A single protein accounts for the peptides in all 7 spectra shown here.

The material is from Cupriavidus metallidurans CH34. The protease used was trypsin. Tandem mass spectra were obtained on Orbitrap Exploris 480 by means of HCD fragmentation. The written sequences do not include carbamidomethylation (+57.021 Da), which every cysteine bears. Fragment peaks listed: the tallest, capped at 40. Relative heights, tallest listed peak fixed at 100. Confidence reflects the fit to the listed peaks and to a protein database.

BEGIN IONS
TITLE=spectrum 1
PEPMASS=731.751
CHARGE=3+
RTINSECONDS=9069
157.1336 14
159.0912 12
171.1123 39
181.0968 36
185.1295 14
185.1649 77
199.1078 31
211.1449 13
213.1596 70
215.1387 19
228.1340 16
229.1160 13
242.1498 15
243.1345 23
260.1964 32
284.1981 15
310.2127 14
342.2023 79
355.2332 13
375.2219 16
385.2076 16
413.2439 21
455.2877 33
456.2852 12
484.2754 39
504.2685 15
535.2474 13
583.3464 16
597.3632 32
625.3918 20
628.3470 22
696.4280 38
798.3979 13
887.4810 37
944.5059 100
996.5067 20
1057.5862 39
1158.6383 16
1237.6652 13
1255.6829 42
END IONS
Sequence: IVEIVAALEPTLGGVNLEDIK
Conf.: high, 99%
Annotated peaks: 157.1336 (int(AL-CO)); 171.1123 (int(VA)); 181.0968 (int(PT-H2O)); 185.1295 (int(AL)); 185.1649 (a(2)); 199.1078 (int(PT)); 213.1596 (b(2)); 215.1387 (int(TL)); 228.1340 (int(NL)); 229.1160 (int(VE)); 242.1498 (int(VAA)); 243.1345 (int(EI)); 260.1964 (y(2)); 284.1981 (int(IVA)); 342.2023 (b(3)); 355.2332 (int(IVAA)); 375.2219 (y(3)); 385.2076 (int(AALE)); 455.2877 (b(4)); 504.2685 (y(4)); 625.3918 (b(6)); 628.3470 (y(12)²⁺); 696.4280 (b(7)); 887.4810 (y(8)); 944.5059 (y(9)); 1057.5862 (y(10)); 1158.6383 (y(11)); 1237.6652 (y(12)-H2O); 1255.6829 (y(12))

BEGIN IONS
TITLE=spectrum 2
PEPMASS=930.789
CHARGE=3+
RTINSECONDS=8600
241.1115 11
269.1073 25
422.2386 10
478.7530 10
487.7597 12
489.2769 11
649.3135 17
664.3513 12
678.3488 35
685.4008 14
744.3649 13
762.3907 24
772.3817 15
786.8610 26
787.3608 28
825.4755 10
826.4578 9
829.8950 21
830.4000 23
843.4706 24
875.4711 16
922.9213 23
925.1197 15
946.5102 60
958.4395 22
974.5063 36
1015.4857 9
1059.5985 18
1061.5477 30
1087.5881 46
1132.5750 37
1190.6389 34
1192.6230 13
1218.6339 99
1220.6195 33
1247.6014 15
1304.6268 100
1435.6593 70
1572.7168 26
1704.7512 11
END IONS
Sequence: RSNTLIGTMLMHMGDADALLCGTVGR
Conf.: high, 99%
Annotated peaks: 241.1115 (int(MH-CO)); 269.1073 (int(MH)); 422.2386 (b(8)²⁺); 478.7530 (b(9)-H2O²⁺); 487.7597 (b(9)²⁺); 489.2769 (y(5)); 649.3135 (y(6)); 678.3488 (b(12)²⁺); 685.4008 (b(6)); 762.3907 (y(7)); 772.3817 (b(14)²⁺); 786.8610 (y(15)²⁺); 787.3608 (y(15)²⁺ 13C); 829.8950 (b(15)²⁺); 830.4000 (b(15)²⁺ 13C); 843.4706 (b(8)); 875.4711 (y(8)); 922.9213 (b(17)²⁺); 925.1197 (precursor-NH3³⁺); 946.5102 (y(9)); 958.4395 (b(18)²⁺); 974.5063 (b(9)); 1059.5985 (a(10)); 1061.5477 (y(10)); 1087.5881 (b(10)); 1132.5750 (y(11)); 1190.6389 (a(11)); 1218.6339 (b(11)); 1247.6014 (y(12)); 1304.6268 (y(13)); 1435.6593 (y(14)); 1572.7168 (y(15))

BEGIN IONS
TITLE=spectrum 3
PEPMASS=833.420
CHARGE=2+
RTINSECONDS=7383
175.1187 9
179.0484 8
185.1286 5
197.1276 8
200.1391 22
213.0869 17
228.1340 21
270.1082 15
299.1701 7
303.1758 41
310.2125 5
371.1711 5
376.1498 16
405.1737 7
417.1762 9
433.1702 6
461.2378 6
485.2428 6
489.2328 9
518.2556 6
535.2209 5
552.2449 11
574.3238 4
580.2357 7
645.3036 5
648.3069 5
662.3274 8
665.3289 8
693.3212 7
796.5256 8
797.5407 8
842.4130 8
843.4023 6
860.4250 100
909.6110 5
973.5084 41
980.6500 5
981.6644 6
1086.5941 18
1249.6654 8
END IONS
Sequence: FGPDYIIPTPFDQR
Conf.: high, 99%
Annotated peaks: 175.1187 (y(1)); 213.0869 (int(PD)); 270.1082 (int(GPD)); 303.1758 (y(2)); 376.1498 (int(PDY)); 417.1762 (b(4)); 433.1702 (int(GPDY)); 489.2328 (int(PDYI)); 552.2449 (a(5)); 580.2357 (b(5)); 645.3036 (y(5)-NH3); 662.3274 (y(5)); 665.3289 (a(6)); 693.3212 (b(6)); 842.4130 (y(7)-H2O); 843.4023 (y(7)-NH3); 860.4250 (y(7)); 973.5084 (y(8)); 1086.5941 (y(9)); 1249.6654 (y(10))

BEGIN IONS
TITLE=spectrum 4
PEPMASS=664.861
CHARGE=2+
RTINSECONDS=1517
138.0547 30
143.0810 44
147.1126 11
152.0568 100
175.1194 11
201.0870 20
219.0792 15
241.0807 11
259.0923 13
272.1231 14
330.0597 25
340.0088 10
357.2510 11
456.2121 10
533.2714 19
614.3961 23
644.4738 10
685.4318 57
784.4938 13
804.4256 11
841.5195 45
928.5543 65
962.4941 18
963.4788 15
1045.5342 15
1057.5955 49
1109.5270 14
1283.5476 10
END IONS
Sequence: AAEESGVATRPIK
Conf.: high, 99%
Annotated peaks: 143.0810 (b(2)); 147.1126 (y(1)); 201.0870 (int(AE)); 241.0807 (int(EE-H2O)); 259.0923 (int(EE)); 272.1231 (b(3)); 357.2510 (y(3)); 614.3961 (y(5)); 685.4318 (y(6)); 784.4938 (y(7)); 841.5195 (y(8)); 928.5543 (y(9)); 1057.5955 (y(10))

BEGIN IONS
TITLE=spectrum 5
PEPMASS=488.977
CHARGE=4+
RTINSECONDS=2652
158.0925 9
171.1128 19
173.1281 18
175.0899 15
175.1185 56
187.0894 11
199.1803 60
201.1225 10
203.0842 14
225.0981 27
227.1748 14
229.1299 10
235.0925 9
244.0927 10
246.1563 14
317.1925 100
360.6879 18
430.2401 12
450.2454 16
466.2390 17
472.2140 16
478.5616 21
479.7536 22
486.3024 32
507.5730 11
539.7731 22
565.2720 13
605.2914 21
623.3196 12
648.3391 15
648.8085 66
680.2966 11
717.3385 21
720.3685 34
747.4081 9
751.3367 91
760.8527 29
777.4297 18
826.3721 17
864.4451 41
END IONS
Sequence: VAMMSHSMFGSSNRPSAR
Conf.: high, 99%
Annotated peaks: 158.0925 (y(1)-NH3); 171.1128 (b(2)); 175.1185 (y(1)); 229.1299 (y(2)-NH3); 246.1563 (y(2)); 430.2401 (y(4)); 466.2390 (y(9)²⁺); 478.5616 (y(13)³⁺); 507.5730 (y(14)³⁺); 539.7731 (y(10)²⁺); 605.2914 (y(11)²⁺); 648.8085 (y(12)²⁺); 717.3385 (y(13)²⁺); 760.8527 (y(14)²⁺); 826.3721 (y(15)²⁺)

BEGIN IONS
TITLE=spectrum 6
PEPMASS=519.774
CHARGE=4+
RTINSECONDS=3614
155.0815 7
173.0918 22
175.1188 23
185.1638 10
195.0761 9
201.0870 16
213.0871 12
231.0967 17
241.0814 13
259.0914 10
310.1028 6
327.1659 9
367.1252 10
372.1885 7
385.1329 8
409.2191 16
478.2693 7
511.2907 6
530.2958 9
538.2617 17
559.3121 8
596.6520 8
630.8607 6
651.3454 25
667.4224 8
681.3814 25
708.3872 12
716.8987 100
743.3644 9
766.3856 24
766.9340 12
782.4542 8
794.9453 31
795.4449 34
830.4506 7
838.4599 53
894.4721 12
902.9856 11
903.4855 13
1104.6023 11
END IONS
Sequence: AAEESGVATRPIKDLEAYR
Conf.: high, 99%
Annotated peaks: 155.0815 (int(AT-H2O)); 173.0918 (int(AT)); 175.1188 (y(1)); 201.0870 (int(AE)); 231.0967 (int(EE-CO)); 241.0814 (int(EE-H2O)); 259.0914 (int(EE)); 409.2191 (y(3)); 478.2693 (y(12)³⁺); 511.2907 (y(13)³⁺); 530.2958 (y(14)³⁺); 538.2617 (y(4)); 559.3121 (y(15)³⁺); 630.8607 (y(10)²⁺); 651.3454 (y(5)); 681.3814 (y(11)²⁺); 708.3872 (y(12)-NH3²⁺); 716.8987 (y(12)²⁺); 794.9453 (y(14)²⁺); 795.4449 (y(14)²⁺ 13C); 838.4599 (y(15)²⁺); 894.4721 (y(7)); 902.9856 (y(16)²⁺); 903.4855 (y(16)²⁺ 13C); 1104.6023 (y(9))

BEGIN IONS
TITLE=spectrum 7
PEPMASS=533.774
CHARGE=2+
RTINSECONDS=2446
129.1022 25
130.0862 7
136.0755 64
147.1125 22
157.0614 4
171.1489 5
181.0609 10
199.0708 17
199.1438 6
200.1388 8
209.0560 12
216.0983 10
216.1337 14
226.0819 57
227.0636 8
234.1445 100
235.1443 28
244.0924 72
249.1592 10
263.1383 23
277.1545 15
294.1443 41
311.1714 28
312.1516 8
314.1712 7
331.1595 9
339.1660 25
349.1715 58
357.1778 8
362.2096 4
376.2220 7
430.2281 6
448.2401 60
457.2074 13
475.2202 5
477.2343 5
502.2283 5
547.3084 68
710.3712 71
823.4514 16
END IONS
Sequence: ENIYVVDSK
Conf.: high, 99%
Annotated peaks: 129.1022 (y(1)-H2O); 130.0862 (y(1)-NH3); 136.0755 (Imm-Y); 147.1125 (y(1)); 171.1489 (int(VV-CO)); 199.1438 (int(VV)); 216.0983 (a(2)); 216.1337 (y(2)-H2O); 226.0819 (b(2)-H2O); 227.0636 (b(2)-NH3); 234.1445 (y(2)); 235.1443 (int(YV-CO)); 244.0924 (b(2)); 249.1592 (int(IY-CO)); 263.1383 (int(YV)); 277.1545 (int(IY)); 314.1712 (int(VVD)); 331.1595 (y(3)-H2O); 339.1660 (b(3)-H2O); 349.1715 (y(3)); 357.1778 (b(3)); 362.2096 (int(YVV)); 376.2220 (int(IYV)); 430.2281 (y(4)-H2O); 448.2401 (y(4)); 477.2343 (int(YVVD)); 502.2283 (b(4)-H2O); 547.3084 (y(5)); 710.3712 (y(6)); 823.4514 (y(7))

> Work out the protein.
NADP-dependent fused malic enzyme oxidoreductase phosphotransacetylase (maeB, Q1LQ12).

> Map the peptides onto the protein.
IVEIVAALEPTLGGVNLEDIK (135-155), ENIYVVDSK (230-238), FGPDYIIPTPFDQR (389-402), AAEESGVATRPIK (414-426), AAEESGVATRPIKDLEAYR (414-432), RSNTLIGTMLMHMGDADALLCGTVGR (549-574), VAMMSHSMFGSSNRPSAR (644-661).

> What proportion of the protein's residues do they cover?
Of 773 residues, they cover 107 (14%).